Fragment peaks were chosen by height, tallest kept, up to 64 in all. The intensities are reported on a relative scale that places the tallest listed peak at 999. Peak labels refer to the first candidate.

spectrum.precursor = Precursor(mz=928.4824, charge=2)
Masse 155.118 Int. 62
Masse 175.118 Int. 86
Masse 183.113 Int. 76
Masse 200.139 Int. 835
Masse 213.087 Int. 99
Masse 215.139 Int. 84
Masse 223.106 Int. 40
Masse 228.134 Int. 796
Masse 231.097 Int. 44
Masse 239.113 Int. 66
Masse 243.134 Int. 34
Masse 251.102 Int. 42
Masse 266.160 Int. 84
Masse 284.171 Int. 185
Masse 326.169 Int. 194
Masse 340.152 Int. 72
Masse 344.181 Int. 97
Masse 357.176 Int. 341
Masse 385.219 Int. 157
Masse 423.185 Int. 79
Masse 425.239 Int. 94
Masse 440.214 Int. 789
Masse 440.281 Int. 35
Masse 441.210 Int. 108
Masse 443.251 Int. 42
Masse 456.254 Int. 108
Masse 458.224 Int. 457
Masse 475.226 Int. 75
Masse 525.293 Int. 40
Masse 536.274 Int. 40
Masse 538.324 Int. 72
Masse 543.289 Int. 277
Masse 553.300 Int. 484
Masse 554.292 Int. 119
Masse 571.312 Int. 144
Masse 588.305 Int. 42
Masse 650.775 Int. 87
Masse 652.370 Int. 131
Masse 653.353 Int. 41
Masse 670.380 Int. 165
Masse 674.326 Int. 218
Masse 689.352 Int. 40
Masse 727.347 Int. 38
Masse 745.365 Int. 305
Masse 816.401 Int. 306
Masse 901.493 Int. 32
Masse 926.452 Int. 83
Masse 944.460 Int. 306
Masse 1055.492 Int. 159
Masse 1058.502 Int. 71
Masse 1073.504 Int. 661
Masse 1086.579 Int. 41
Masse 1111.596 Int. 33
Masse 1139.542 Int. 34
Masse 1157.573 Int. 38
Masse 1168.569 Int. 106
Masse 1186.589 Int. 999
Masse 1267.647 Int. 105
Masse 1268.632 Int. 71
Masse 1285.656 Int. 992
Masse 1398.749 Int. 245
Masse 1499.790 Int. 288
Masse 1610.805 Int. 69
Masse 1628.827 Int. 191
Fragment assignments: 284.171 is y2, 385.219 is y3, 456.254 is y4, 543.289 is y5, 674.326 is y6, 745.365 is y7, 816.401 is y8, 944.460 is y9, 1073.504 is y10, 1186.589 is y11, 1285.656 is y12, 1398.749 is y13, 1499.790 is y14, 1628.827 is y15, 228.134 is b2, 357.176 is b3, 458.224 is b4, 571.312 is b5, 670.380 is b6, 1111.596 is b10, 266.160 is y2-H2O, 727.347 is y7-H2O, 926.452 is y9-H2O, 1055.492 is y10-H2O, 1168.569 is y11-H2O, 1267.647 is y12-H2O, 1268.632 is y12-NH3, 1610.805 is y15-H2O, 340.152 is b3-NH3, 440.214 is b4-H2O, 553.300 is b5-H2O, 652.370 is b6-H2O, 653.353 is b6-NH3, 200.139 is a2, 213.087 is int(ET-H2O), 215.139 is int(TI), 231.097 is int(ET), 239.113 is int(TH), 243.134 is int(IE), 326.169 is int(IET-H2O), 344.181 is int(IET), 443.251 is int(ETIV)
Putative peptide: NIETIVLEQAAMSATHK [99%]
Calculated monoisotopic mass: 1854.9509 Da
Precursor mass error: -0.4 ppm
Backbone bonds with an ion: 14 of 16
From protein: Actin-modulator (DPMN_004108, A0A9D4RVD9)
Residues: 285-301
Observed mass: 1854.950 Da

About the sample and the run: Source species: Dreissena polymorpha. Proteins were subjected to digestion with trypsin. MS used: Q Exactive.